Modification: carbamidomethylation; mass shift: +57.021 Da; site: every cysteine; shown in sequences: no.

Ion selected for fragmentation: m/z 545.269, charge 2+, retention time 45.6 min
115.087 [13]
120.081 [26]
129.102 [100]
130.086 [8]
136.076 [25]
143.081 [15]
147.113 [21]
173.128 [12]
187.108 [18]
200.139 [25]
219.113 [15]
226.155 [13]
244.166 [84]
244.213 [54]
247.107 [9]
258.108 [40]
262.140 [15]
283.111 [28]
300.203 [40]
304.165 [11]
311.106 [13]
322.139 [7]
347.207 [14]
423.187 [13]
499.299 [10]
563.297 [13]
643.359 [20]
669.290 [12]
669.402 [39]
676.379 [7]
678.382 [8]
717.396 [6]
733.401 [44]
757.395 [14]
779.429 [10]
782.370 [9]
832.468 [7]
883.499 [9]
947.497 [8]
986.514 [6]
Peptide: M[Oxidation]YTSYAIPK
Confidence: 0.99
Molecular formula: C50H76N10O15S; Intensity explained: 43%; Bonds covered: 4 of 8; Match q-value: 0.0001
Ion assignments:
  129.102 y1-H2O
  244.166 y2
  283.111 a2
  136.076 immonium Y
  147.113 y1
  423.187 TSYA internal
  311.106 b2
  226.155 y2-H2O
  669.290 b6-CH4SO
  779.429 y7
  247.107 b2-CH4SO
  782.370 b7-CH4SO
  130.086 y1-NH3
  678.382 y6
  322.139 SYA internal
Looks chimeric with: AADVGLAM[Oxidation]GIR (2+), giving b2 143.081, b3 258.108, y5 563.297, y6 676.379, y7 733.401, y8 832.468, y9 947.497

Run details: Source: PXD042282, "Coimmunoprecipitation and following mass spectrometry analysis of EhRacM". Sampled organism(s): Entamoeba histolytica HM-1:IMSS. The sample was digested using trypsin. Run on Orbitrap Fusion Lumos.